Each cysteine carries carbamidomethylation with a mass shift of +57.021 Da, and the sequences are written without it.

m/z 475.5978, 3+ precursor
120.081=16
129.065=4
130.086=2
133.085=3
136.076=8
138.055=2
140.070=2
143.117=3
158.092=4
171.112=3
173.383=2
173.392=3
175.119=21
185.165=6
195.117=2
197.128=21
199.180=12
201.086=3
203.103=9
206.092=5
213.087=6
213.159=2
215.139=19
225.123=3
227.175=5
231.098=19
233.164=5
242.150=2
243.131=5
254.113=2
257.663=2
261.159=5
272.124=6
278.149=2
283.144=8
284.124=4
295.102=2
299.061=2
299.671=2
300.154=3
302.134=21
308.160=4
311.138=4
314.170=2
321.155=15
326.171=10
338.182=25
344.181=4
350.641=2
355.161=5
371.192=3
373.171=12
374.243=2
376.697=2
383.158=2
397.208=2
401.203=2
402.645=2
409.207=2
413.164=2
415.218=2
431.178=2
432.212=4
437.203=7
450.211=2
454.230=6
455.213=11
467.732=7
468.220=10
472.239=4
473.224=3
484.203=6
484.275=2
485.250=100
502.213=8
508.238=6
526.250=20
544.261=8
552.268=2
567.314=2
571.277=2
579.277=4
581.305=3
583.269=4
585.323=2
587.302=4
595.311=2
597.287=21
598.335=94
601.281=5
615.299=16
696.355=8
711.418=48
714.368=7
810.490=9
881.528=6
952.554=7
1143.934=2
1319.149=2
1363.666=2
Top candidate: EITEAAVLLFYR, probability 0.99
PTMs: none; Elemental formula: C67H105N15O19; Calculated mass: 1423.7711 Da; Intensity explained: 80%; Bonds covered: 10 of 11; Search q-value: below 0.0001; Measured neutral mass: 1423.772 Da; Order not shown by the fragments: E1-I2
Ions assigned: 120.081 immonium F; 136.076 immonium Y; 143.117 AV-CO internal; 158.092 y1-NH3; 171.112 AV internal; 175.119 y1; 185.165 VL-CO internal; 199.180 LL-CO internal; 201.086 EA internal; 203.103 TE-CO internal; 213.087 TE-H2O internal; 213.159 VL internal; 215.139 a2; 225.123 b2-H2O; 227.175 LL internal; 231.098 TE internal; 233.164 LF-CO internal; 242.150 AAV internal; 243.131 b2; 254.113 EAA-H2O internal; 261.159 LF internal; 272.124 EAA internal; 283.144 FY-CO internal; 284.124 TEA-H2O internal; 299.671 y4 2+; 302.134 TEA internal; 311.138 FY internal; 321.155 y2-NH3; 326.171 b3-H2O; 338.182 y2; 344.181 b3; 371.192 EAAV internal; 373.171 TEAA internal; 374.243 LLF internal; 415.218 ITEA internal; 455.213 b4-H2O; 468.220 y3-NH3; 473.224 b4; 485.250 y3; 526.250 b5-H2O; 544.261 b5; 581.305 y4-NH3; 587.302 a6; 597.287 b6-H2O; 598.335 y4; 615.299 b6; 696.355 b7-H2O; 711.418 y5; 714.368 b7; 810.490 y6; 881.528 y7; 952.554 y8

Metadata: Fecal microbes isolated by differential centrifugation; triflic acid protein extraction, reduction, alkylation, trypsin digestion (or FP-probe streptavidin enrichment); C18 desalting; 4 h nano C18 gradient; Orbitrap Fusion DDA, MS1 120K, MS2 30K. Recorded for this sample: organism: human gut microbiota; material: fecal microbes (stool). Enzyme used for proteolysis: trypsin. The instrument was Orbitrap Fusion, and the fragmentation method was HCD.